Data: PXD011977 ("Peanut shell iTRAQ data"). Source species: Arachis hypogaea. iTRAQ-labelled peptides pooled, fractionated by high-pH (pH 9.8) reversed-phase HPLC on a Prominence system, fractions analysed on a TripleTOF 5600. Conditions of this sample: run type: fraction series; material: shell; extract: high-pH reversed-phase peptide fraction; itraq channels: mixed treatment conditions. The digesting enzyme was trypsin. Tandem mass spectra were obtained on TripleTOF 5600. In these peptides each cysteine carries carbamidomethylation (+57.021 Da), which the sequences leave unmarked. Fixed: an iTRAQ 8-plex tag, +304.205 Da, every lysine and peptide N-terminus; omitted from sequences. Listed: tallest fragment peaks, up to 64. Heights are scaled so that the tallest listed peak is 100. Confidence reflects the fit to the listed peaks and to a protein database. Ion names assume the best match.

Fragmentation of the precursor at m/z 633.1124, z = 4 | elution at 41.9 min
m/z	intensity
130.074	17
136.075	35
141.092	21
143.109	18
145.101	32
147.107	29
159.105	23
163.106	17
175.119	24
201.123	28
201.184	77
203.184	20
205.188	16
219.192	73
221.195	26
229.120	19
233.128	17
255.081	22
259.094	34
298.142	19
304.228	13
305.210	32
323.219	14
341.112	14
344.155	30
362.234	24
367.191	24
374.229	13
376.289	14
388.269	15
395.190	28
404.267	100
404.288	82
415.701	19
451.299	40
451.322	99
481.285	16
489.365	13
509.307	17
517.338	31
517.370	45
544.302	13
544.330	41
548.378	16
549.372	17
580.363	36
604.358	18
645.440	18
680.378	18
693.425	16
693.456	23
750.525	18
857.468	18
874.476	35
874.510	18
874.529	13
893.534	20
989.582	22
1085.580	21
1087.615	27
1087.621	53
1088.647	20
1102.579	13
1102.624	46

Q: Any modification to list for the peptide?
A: No, none to report.

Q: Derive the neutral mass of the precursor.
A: M = (m/z − 1.00728) × 4 = 2528.420 Da.

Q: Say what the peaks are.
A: 451.322 [y1 +K]; 580.363 [y2 +E]; 693.456 [y3 +L]; 893.534 [y5 +AE]; 1087.621 [y7 +PP]; 544.330 [y7²⁺]; 404.288 [b1 +V]; 517.370 [b2 +L]; 645.440 [b3 +Q]; 874.510 [b5 +ND]; 1102.624 [b7 +ID]; 857.468 [b5-NH3]; 1085.580 [b7-NH3]; 376.289 [a1]; 489.365 [a2]; 298.142 [internal PAE]

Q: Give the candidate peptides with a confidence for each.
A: VLQNDIDLLNPPAELEK
Chance of being right: 0.99
Competing matches: nothing close

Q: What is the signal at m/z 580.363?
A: The ion observed at m/z 580.363 is y2. It represents the last 2 residues (EK), charge 1+.

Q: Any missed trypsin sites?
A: None.

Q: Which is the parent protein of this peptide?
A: 40S ribosomal protein S27 (Ahy_A08g039444, A0A445BWT3), residues 2 to 18; number of other genes with the same peptide: 4.

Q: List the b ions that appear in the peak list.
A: b1, b2, b3, b5 and b7.